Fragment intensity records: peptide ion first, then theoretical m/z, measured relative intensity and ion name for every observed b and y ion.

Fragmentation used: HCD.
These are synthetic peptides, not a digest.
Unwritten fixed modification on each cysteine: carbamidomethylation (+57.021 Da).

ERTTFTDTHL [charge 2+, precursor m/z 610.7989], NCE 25
BEGIN PEAKS
132.102 <6> [y(1)],
269.161 <410> [y(2)],
286.151 <37> [b(2)],
370.208 <725> [y(3)],
387.199 <27> [b(3)],
426.198 <9> [b(7)++],
476.722 <33> [b(8)++],
485.235 <41> [y(4)],
488.246 <23> [b(4)],
545.252 <1000> [b(9)++],
546.278 <257> [y(9)++],
586.283 <62> [y(5)],
635.315 <40> [b(5)],
733.352 <26> [y(6)],
736.362 <44> [b(6)],
834.399 <30> [y(7)],
851.389 <809> [b(7)],
935.447 <107> [y(8)],
952.437 <544> [b(8)],
1089.496 <27> [b(9)]
END PEAKS

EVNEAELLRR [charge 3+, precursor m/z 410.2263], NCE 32
BEGIN PEAKS
166.114 <4> [y(2)++],
175.119 <171> [y(1)],
222.656 <26> [y(3)++],
229.118 <18> [b(2)],
279.198 <138> [y(4)++],
331.220 <14> [y(2)],
343.161 <3> [b(3)],
343.719 <154> [y(5)++],
379.238 <472> [y(6)++],
443.759 <318> [y(7)++],
500.780 <1000> [y(8)++],
550.315 <82> [y(9)++],
557.388 <29> [y(4)],
686.431 <18> [y(5)],
757.468 <24> [y(6)],
886.510 <3> [y(7)]
END PEAKS

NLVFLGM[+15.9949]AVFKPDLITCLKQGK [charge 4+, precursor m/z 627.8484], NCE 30
BEGIN PEAKS
147.113 <173> [y(1)],
204.134 <111> [y(2)],
228.134 <1000> [b(2)],
327.203 <733> [b(3)],
332.193 <76> [y(3)],
417.729 <101> [y(7)++],
460.288 <72> [y(4)],
474.271 <122> [y(8)++],
474.271 <122> [b(4)],
573.372 <81> [y(5)],
618.844 <93> [b(11)++],
622.339 <150> [y(16)+++],
636.853 <249> [y(11)++],
641.346 <489> [y(17)+++],
679.041 <514> [y(18)+++],
700.900 <101> [y(12)++],
728.064 <503> [y(19)+++],
733.403 <299> [y(6)],
761.086 <240> [y(20)+++],
774.434 <259> [y(13)++],
823.969 <188> [y(14)++],
834.450 <369> [y(7)],
859.487 <404> [y(15)++],
961.516 <567> [y(17)++],
961.518 <567> [b(9)],
1018.058 <280> [y(18)++],
1272.698 <215> [y(11)]
END PEAKS

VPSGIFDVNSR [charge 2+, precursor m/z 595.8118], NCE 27
BEGIN PEAKS
175.119 <8> [y(1)],
197.128 <100> [b(2)],
262.151 <9> [y(2)],
284.160 <32> [b(3)],
341.182 <36> [b(4)],
369.182 <6> [y(6)++],
376.194 <27> [y(3)],
425.725 <4> [y(7)++],
454.266 <57> [b(5)],
475.262 <71> [y(4)],
497.751 <9> [y(9)++],
546.278 <1000> [y(10)++],
590.289 <82> [y(5)],
601.334 <11> [b(6)],
716.361 <13> [b(7)],
737.358 <223> [y(6)],
815.430 <2> [b(8)],
850.442 <24> [y(7)],
907.463 <79> [y(8)],
929.473 <1> [b(9)],
994.495 <188> [y(9)],
1091.548 <36> [y(10)]
END PEAKS